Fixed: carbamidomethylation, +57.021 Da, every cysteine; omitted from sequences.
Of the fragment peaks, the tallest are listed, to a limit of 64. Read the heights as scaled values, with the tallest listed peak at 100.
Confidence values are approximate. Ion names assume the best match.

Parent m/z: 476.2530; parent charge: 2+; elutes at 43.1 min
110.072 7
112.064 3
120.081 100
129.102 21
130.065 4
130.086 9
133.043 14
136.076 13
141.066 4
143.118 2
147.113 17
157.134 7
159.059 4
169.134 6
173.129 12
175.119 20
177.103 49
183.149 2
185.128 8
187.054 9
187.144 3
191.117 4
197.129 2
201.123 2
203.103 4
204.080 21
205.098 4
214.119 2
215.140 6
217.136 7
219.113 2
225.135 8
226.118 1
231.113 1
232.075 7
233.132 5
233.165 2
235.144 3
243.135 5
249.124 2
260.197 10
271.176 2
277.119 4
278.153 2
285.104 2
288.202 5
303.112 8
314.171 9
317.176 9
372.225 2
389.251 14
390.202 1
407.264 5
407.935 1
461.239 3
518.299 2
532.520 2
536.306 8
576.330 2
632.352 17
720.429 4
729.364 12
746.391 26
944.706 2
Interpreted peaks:
| m/z | ion |
|---|---|
| 120.081 | Imm-F |
| 129.102 | y1-H2O |
| 130.086 | y1-NH3 |
| 133.043 | a1 |
| 147.113 | y1 |
| 204.080 | a2 |
| 232.075 | b2 |
| 260.197 | y2 |
| 285.104 | b3-H2O |
| 303.112 | b3 |
| 314.171 | int(AIE) |
| 389.251 | y3-H2O |
| 390.202 | int(IEF) |
| 407.264 | y3 |
| 461.239 | int(AIEF) |
| 518.299 | y4-H2O |
| 536.306 | y4 |
| 720.429 | y6 |
Peptide: CAAIEFLK 0.99
Modified residues: only the fixed ones | Calculated mass: 950.4895 Da | Precursor error: +2.0 ppm | Intensity explained: 46% | Bonds covered: 6 of 7 | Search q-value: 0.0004 | Observed mass: 950.491 Da

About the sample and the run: The sample: organism: Treponema pedis; material: cell pellet. Protease for the digest: trypsin. Acquisition was done on Q Exactive.